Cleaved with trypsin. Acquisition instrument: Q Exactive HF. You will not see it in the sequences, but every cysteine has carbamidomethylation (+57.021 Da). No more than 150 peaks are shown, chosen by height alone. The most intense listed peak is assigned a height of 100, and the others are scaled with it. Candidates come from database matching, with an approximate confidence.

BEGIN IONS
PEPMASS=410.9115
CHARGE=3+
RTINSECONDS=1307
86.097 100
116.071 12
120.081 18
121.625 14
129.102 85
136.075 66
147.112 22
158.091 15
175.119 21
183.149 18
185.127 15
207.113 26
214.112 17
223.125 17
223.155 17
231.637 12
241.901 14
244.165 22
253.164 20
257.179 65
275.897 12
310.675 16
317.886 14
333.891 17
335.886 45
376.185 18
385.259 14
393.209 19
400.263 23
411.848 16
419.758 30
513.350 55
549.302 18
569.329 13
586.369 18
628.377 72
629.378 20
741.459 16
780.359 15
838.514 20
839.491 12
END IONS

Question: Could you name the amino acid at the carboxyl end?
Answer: The residue is lysine (K).

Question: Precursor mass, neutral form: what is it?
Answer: Applying (m/z − 1.00728) × 3 yields 1229.713 Da.

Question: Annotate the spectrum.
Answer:
mz,ion
86.10,L/I immonium
129.10,y1-H2O
628.38,y5
136.08,Y immonium
257.18,y4²⁺
513.35,y4
419.76,y7²⁺
400.26,y3
147.11,y1
244.17,y2
838.51,y7
629.38,y5 isotope
393.21,b3
376.19,b3-NH3
741.46,y6

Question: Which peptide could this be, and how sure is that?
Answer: KYTPLDLRPK 99%

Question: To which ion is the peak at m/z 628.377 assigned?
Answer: m/z 628.377 = y5; the last 5 residues (DLRPK), charge 1+.

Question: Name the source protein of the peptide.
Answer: 60S ribosomal protein L35 (ASPBRDRAFT_29073, A0A1L9UQG0), residues 98 to 107.

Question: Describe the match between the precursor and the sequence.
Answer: Referenced to the computed m/z of 410.9117, the error is -0.4 ppm.

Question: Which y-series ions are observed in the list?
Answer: y1, y2, y3, y4, y5, y6 and y7.